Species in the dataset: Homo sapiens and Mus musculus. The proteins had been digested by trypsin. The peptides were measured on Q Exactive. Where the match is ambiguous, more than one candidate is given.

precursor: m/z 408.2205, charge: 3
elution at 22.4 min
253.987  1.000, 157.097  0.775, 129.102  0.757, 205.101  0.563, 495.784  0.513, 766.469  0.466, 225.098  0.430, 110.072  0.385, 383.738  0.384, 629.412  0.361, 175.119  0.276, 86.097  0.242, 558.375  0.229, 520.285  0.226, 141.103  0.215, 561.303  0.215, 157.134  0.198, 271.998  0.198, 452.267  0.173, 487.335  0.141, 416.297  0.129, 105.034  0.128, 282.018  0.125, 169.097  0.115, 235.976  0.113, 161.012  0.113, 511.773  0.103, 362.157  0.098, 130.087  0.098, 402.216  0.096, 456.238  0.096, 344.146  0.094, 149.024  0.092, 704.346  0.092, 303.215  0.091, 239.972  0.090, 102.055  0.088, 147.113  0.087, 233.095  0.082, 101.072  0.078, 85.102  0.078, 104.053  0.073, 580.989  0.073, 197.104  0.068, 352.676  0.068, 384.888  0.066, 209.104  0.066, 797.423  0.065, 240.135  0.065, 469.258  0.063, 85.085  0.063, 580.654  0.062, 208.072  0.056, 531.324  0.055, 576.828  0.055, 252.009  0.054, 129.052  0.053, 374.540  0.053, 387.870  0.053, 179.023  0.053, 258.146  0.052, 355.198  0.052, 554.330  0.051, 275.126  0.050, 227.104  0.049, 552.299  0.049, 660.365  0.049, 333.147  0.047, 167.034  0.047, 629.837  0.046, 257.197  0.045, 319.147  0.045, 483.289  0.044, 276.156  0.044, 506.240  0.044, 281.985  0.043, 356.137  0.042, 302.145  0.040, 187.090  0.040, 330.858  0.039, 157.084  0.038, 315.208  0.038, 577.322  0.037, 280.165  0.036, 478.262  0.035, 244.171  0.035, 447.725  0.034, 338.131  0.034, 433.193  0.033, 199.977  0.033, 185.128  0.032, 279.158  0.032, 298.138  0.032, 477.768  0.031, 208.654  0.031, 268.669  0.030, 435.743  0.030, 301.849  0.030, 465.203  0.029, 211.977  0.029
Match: TMSHHAAALKR, 0.99
Modifications: none; Elemental formula: C51H87N19O14S; Calculated mass: 1221.6401 Da; Share of listed intensity explained: 40%; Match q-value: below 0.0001; Precursor neutral mass: 1221.640 Da; Order not fixed by the main ion series: none
Peak identities: y1 (175.119), y2 (303.215), y3 (416.297), y3++ (208.654), y4 (487.335), y4++ (244.171), y5 (558.375), y6 (629.412), y6++ (315.208), y7 (766.469), y7++ (383.738), y8++ (452.267), y8+++ (301.849), y9++ (495.784), y9+++ (330.858), y10++ (561.303), y10+++ (374.540), b2 (233.095), b6++ (333.147), y10-H2O++ (552.299), a2 (205.101), parent-H2O+++ (402.216), int MSH-H2O (338.131), int SHH-H2O (344.146), int MSH (356.137), int SHH (362.157), int SHHA (433.193), imm. L/I (86.097), imm. M (104.053), imm. H (110.072)